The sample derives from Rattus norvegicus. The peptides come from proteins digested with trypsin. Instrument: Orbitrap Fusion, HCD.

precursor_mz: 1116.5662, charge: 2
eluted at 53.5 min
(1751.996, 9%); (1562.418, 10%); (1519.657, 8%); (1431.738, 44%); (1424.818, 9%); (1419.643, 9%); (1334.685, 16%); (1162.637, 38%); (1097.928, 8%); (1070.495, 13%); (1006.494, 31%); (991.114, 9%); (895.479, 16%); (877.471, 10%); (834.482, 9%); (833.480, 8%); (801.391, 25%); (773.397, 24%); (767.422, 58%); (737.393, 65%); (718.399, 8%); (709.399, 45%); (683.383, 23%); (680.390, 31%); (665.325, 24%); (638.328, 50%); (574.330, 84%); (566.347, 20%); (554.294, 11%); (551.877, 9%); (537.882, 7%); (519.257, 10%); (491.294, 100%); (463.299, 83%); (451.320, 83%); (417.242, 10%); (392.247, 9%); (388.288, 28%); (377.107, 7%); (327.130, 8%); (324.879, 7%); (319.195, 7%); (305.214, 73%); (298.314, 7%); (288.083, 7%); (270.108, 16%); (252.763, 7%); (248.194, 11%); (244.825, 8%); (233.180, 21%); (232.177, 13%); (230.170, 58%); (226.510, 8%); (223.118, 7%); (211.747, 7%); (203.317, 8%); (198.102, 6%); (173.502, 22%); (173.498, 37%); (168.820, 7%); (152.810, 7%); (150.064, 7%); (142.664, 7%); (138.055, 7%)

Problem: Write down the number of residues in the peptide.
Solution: A total of 14 residues.

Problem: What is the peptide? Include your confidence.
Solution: [TMTpro]-WM[Oxidation]YPGDGPLQSNDK[TMTpro] (prob. 99%)

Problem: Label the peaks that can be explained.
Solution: 491.294 = b1; 574.330 = b2-CH4SO; 463.299 = a1; 451.320 = y1; 305.214 = whole tag; 737.393 = b3-CH4SO; 767.422 = y4; 638.328 = b2; 1431.738 = y11; 1162.637 = y8; 1006.494 = b6-CH4SO; 680.390 = y3; 801.391 = b3; 773.397 = a3; 566.347 = y2; 270.108 = int. PGD; 895.479 = y5; 1334.685 = y10; 1070.495 = b6; 877.471 = y5-H2O; 327.130 = int. PGDG

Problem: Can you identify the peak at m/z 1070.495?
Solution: The ion at m/z 1070.495 is b6, corresponding to the first 6 residues (WMYPGD), charge 1+.

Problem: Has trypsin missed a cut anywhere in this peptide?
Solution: None were missed.